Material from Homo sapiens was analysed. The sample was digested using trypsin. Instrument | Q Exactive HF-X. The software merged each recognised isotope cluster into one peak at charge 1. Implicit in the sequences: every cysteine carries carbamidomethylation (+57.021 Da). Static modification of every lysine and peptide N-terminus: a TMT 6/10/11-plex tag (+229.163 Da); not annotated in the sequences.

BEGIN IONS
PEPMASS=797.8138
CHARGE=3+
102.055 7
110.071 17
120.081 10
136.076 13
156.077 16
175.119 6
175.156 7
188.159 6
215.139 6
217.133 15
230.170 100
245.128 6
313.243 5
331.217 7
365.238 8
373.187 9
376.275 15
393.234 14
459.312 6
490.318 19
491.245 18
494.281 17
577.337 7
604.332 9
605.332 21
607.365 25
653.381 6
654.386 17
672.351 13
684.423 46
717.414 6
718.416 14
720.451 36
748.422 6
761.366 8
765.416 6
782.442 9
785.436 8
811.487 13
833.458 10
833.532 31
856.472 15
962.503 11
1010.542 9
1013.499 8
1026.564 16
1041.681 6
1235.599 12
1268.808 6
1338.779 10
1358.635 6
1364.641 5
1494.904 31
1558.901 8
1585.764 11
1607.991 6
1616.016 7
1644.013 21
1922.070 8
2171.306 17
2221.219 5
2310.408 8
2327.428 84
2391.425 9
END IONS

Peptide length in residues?
14 amino acid residues.

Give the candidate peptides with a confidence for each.
- YTIIIPENLKPQM(+15.99)K (prob. 99%)

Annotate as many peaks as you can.
102.06 imm. E, 136.08 imm. Y, 230.17 cleaved tag, 365.24 a1, 376.28 y1, 393.23 b1, 459.31 y2-CH4SO, 494.28 b2, 607.37 b3, 684.42 y4-CH4SO, 720.45 b4, 748.42 y4, 811.49 PENLK internal, 833.53 b5, 1041.68 y5-CH4SO, 1268.81 y7-CH4SO, 1494.90 y9-CH4SO, 1558.90 y9, 1607.99 y10-CH4SO, 1616.02 a10, 1644.01 b10, 2391.43 parent